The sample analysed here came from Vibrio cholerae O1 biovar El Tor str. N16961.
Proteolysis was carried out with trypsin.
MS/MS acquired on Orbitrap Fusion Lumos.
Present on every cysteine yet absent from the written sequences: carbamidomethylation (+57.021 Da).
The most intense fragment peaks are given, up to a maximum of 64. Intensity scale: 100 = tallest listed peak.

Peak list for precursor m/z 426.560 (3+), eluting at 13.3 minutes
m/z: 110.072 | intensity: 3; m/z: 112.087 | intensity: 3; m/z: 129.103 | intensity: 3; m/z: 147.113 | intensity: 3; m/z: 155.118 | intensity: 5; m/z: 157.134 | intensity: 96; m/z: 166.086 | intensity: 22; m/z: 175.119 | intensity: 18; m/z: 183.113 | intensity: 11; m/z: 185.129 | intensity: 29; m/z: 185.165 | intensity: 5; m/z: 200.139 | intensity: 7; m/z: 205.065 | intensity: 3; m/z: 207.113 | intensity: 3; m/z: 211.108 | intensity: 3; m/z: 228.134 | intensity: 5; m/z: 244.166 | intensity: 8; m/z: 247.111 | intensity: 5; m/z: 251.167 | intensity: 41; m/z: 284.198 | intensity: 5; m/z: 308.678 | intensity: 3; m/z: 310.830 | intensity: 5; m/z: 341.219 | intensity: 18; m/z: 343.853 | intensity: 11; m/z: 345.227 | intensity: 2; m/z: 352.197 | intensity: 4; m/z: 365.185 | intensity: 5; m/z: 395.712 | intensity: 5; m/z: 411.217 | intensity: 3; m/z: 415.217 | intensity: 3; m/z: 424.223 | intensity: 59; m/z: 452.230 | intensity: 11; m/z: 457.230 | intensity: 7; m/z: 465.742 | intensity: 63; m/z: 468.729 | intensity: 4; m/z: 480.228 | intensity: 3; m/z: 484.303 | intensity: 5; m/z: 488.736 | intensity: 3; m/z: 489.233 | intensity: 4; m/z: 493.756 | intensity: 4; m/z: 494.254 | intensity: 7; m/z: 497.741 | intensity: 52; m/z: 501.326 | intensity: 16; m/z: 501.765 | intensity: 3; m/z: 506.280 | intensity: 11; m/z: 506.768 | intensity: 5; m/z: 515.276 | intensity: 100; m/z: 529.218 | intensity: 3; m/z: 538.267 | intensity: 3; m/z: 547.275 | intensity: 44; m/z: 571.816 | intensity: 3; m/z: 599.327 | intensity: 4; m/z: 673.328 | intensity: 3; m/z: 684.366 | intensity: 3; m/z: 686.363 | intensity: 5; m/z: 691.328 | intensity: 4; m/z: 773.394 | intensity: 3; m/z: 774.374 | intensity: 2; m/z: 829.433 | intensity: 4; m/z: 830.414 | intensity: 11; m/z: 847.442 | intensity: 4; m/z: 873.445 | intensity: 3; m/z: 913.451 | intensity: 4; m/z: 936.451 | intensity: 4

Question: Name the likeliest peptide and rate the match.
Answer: AIVM[+15.9949]GSSDGLRR (high, 99%)

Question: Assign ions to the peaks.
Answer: 112.087 [Imm-R-NH3] | 157.134 [a2] | 175.119 [y1] | 185.129 [b2] | 205.065 [internal M[+15.9949]G] | 247.111 [internal VM[+15.9949]] | 251.167 [y4 2+] | 284.198 [b3] | 308.678 [y5 2+] | 352.197 [y6 2+] | 365.185 [y10 3+] | 395.712 [y7 2+] | 415.217 [y8-H2O 2+] | 424.223 [y8 2+] | 465.742 [y9-CH4SO 2+] | 484.303 [y4-NH3] | 488.736 [y9-H2O 2+] | 489.233 [y9-NH3 2+] | 497.741 [y9 2+] | 501.326 [y4] | 515.276 [y10-CH4SO 2+] | 538.267 [y10-H2O 2+] | 547.275 [y10 2+] | 599.327 [y5-NH3] | 686.363 [y6-NH3] | 773.394 [y7-NH3] | 829.433 [y8-H2O] | 830.414 [y8-NH3] | 847.442 [y8]